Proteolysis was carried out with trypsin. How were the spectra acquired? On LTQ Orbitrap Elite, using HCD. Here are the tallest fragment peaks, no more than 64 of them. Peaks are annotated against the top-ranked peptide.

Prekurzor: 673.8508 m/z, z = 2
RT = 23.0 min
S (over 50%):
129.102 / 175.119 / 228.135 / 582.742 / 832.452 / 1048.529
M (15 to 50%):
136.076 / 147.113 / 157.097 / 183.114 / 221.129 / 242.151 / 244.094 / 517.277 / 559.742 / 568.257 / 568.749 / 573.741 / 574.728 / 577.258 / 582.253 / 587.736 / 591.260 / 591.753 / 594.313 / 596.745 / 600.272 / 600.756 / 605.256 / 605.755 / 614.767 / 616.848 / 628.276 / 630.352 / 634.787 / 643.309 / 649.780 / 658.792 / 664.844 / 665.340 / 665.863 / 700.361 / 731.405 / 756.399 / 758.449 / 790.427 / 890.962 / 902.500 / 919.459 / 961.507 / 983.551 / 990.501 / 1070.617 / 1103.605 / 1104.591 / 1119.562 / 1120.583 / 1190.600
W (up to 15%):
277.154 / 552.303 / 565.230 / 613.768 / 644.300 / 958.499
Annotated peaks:
| m/z | ion |
|---|---|
| 175.119 | y1+ |
| 517.277 | y4+ |
| 630.352 | y5+ |
| 731.405 | y6+ |
| 832.452 | y7+ |
| 961.507 | y8+ |
| 1048.529 | y9+ |
| 1119.562 | y10+ |
| 1190.600 | y11+ |
| 157.097 | b2+ |
| 228.135 | b3+ |
| 129.102 | a2+ |
| 664.844 | precursor-H2O++ |
| 665.340 | precursor-NH3++ |
| 242.151 | int VAA |
Putative peptide: GVAASETTLDQVR
Match confidence: 99%
Modifications: none
Calculated monoisotopic mass: 1345.6838 Da
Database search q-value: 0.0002